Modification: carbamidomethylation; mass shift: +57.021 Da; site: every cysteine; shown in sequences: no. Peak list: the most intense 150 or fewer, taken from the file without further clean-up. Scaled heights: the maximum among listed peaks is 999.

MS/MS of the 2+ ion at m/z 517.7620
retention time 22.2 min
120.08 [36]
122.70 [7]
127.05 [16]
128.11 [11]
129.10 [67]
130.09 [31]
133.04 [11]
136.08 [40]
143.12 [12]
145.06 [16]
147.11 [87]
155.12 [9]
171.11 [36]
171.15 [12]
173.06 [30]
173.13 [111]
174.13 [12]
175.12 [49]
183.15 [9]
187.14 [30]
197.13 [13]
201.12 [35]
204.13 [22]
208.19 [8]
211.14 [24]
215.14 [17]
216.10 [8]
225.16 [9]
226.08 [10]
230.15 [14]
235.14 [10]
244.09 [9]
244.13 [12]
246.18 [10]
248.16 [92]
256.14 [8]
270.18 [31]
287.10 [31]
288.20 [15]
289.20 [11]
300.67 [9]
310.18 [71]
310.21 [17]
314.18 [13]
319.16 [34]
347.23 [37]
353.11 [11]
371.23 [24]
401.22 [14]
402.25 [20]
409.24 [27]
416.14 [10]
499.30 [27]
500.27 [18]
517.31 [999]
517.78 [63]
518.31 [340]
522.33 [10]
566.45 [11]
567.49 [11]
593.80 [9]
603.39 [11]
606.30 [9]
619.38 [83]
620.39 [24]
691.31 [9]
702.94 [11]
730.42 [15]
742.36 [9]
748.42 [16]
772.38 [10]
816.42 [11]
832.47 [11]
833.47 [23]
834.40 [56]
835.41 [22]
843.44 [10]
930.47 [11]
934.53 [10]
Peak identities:
y1 +K: 147.11
y2 +Y: 310.18
y3 +V: 409.24
y4 +I: 522.33
y5 +P: 619.38
y6 +E: 748.42
b2 +DG: 173.06
b3 +N: 287.10
b4 +E: 416.14
y1-18: 129.10
y1-17: 130.09
y6-18: 730.42
a2: 145.06
internal PIV: 310.21
imm. Y: 136.08
y5 isotope: 620.39
Possible peptides:
* DGNEPIVYK	almost certain, 99%
PTMs: none; Elemental formula: C46H71N11O16; Backbone bonds with an ion: 7 of 8; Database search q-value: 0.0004; Species: Caenorhabditis elegans; Precursor neutral mass: 1033.509 Da; Stretches of unproven order: D1-G2

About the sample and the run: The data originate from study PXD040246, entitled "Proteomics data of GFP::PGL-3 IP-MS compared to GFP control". Sample species: Caenorhabditis elegans. Sample conditions: material: embryos; treatment: heat stress (26 °C); extract: GFP-Trap immunoprecipitation. Digestion was done with trypsin. Spectra were acquired by HCD fragmentation; the instrument was Orbitrap Exploris 480.